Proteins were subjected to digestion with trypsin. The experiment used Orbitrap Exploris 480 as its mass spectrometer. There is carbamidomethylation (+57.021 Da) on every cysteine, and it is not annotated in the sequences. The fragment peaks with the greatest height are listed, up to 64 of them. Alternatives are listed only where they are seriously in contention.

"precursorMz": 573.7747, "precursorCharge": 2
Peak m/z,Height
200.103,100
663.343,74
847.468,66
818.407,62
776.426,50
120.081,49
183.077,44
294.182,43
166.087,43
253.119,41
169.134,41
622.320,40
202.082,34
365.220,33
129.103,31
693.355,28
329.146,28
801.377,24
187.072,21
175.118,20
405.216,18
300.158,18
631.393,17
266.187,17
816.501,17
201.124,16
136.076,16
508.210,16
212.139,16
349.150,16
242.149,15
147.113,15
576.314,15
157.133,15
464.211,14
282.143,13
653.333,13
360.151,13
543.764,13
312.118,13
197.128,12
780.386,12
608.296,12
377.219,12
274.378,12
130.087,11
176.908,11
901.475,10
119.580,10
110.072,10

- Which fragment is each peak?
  [(166.09, "y1"), (253.12, "y2"), (818.41, "y8"), (200.10, "b2"), (329.15, "b3"), (622.32, "b6"), (693.36, "b7"), (780.39, "b8"), (349.15, "y3-18"), (801.38, "y8-17"), (183.08, "b2-17"), (312.12, "b3-17"), (294.18, "int(PPV)"), (360.15, "int(ASNS)"), (365.22, "int(PPVA)"), (120.08, "F immonium")]

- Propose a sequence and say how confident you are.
  AQEPPVASNSF
Est. probability: 99%
Other candidates: nothing close

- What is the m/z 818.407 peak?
  Assignment for m/z 818.407: y8, i.e. the last 8 residues (PPVASNSF), charge 1+.

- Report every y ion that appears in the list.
  y1, y2 and y8.